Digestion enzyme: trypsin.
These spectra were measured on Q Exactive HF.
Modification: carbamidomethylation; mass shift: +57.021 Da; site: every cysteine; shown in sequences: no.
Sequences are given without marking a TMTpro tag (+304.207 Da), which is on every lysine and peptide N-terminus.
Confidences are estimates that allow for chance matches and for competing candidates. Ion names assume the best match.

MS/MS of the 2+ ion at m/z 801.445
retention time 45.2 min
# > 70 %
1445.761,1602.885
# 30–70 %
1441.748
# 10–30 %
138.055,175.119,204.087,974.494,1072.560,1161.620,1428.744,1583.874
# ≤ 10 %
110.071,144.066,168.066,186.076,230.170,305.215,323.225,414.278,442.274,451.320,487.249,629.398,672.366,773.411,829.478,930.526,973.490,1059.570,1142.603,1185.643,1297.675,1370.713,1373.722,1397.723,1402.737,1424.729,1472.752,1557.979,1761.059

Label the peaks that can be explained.
y1 +R: 175.119
y5: 629.398
y7 +AE: 829.478
y8 +T: 930.526
y9 +E: 1059.570
b1 +H: 442.274
b3 +TE: 672.366
b4 +T: 773.411
b6 +AE: 973.490
b6++: 487.249
b7 +V: 1072.560
b8 +L: 1185.643
y10-H2O: 1142.603
a1: 414.278
imm. H: 110.071
whole tag: 305.215

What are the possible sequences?
HTETAEVLLER [almost certain, 99%]

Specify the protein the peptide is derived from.
3-hydroxyisobutyryl-CoA hydrolase, mitochondrial (Hibch, Q5XIE6), residues 31 to 41.

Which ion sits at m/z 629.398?
m/z 629.398: y5, the last 5 residues (VLLER), charge 1+.

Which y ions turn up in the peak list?
y1, y5, y7, y8 and y9.